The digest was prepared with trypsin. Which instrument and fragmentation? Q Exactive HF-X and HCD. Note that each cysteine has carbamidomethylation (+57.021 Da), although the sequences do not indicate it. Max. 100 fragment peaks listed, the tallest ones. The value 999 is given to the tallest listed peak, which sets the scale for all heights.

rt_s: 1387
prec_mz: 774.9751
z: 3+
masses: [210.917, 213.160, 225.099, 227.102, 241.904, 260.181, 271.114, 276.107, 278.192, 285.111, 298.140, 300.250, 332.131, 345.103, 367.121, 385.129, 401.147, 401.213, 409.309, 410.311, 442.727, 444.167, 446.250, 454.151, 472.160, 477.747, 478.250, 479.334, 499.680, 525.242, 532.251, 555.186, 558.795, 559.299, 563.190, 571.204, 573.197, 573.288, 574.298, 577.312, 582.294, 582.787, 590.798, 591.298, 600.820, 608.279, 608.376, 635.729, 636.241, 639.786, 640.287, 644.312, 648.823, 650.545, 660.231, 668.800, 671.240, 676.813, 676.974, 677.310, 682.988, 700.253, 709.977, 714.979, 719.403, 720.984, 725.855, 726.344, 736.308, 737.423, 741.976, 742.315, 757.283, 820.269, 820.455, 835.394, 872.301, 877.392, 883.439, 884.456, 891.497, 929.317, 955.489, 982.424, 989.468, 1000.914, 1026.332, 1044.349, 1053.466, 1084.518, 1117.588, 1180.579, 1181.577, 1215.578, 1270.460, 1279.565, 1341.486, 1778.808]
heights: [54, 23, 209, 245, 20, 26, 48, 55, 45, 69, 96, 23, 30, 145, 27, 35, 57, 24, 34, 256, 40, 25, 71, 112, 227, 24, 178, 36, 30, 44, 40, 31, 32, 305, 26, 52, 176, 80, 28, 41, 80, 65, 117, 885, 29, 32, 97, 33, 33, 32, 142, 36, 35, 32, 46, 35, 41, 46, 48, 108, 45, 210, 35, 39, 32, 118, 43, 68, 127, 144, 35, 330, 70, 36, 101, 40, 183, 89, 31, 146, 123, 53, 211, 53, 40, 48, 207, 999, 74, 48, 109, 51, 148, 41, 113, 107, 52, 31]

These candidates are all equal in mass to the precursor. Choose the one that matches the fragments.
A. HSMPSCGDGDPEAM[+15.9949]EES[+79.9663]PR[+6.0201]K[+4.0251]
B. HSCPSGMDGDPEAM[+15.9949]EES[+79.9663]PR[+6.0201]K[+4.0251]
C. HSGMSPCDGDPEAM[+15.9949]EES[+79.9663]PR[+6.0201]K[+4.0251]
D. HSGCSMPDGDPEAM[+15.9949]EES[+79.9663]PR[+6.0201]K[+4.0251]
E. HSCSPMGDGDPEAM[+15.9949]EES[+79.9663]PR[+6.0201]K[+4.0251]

E. Count the b and y ions that match: 19 for A, 19 for B, 17 for C, 18 for D and 21 for E.

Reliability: 99%
Fragment ions: [(1044.349, "b10"), (591.298, "y10-H3PO4++"), (742.315, "p-H3PO4+++"), (559.299, "y4-H2O"), (410.311, "y3"), (227.102, "int PE"), (472.160, "b4"), (955.489, "y8-H3PO4"), (700.253, "b6"), (225.099, "b2"), (1026.332, "b10-H2O"), (872.301, "b8"), (478.250, "y8-H3PO4++"), (573.197, "int PMGDGD"), (1181.577, "y10-H3PO4"), (884.456, "y7-H3PO4"), (345.103, "int GDGD"), (737.423, "y6-H3PO4"), (640.287, "y10++"), (1270.460, "b12"), (454.151, "b4-H2O"), (677.310, "y12-H3PO4++"), (1279.565, "y10"), (608.376, "y5-H3PO4"), (298.140, "int PEA"), (877.392, "y16-H3PO4++"), (1053.466, "y8"), (757.283, "b7"), (285.111, "b5++"), (401.147, "int PMGD"), (276.107, "b5-H2O++"), (929.317, "b9"), (982.424, "y7"), (571.204, "b11++"), (1341.486, "b13"), (1084.518, "y9-H3PO4"), (1000.914, "y18-H3PO4++"), (671.240, "b13++"), (577.312, "y4"), (442.727, "y7-H3PO4++"), (835.394, "y6"), (989.468, "y8-CH4SO"), (479.334, "y4-H3PO4"), (385.129, "b3"), (648.823, "y11-H3PO4++"), (635.729, "b12++"), (367.121, "b3-H2O"), (260.181, "int PR[+6.0201]"), (444.167, "a4")]